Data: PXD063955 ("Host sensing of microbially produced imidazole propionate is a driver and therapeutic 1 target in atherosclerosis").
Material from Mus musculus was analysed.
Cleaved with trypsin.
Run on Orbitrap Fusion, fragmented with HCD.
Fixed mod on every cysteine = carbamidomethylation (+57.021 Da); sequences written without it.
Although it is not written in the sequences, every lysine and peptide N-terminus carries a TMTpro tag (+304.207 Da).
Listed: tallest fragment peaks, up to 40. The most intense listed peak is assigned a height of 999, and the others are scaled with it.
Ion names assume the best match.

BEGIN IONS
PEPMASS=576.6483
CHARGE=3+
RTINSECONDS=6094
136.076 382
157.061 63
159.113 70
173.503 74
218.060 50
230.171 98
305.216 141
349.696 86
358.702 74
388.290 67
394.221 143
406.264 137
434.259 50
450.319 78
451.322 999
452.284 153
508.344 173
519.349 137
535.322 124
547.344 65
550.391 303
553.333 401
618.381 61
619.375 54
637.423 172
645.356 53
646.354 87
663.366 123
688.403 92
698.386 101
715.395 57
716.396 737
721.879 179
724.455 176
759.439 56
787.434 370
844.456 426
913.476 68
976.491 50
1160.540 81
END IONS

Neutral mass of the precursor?
(m/z − 1.00728) × 3 = 1726.923 Da.

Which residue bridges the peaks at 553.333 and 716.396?
The step is 163.063; tyrosine (Y) has residue mass 163.063 and matches it.

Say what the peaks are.
136.076 [imm. Y] | 218.060 [int(GC)] | 305.216 [cleaved tag] | 451.322 [y1] | 452.284 [b1] | 535.322 [b2-H2O] | 550.391 [y2] | 553.333 [b2] | 637.423 [y3] | 688.403 [a3] | 698.386 [b3-H2O] | 716.396 [b3] | 724.455 [y4] | 759.439 [a4] | 787.434 [b4] | 844.456 [b5] | 1160.540 [b8-H2O]

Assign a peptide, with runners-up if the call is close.
FTYAGCSSVK 0.99

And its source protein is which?
CCN family member 1 (Ccn1, P18406), residues 296 to 305.

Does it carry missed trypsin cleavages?
Zero missed sites.

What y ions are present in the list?
y1, y2, y3 and y4.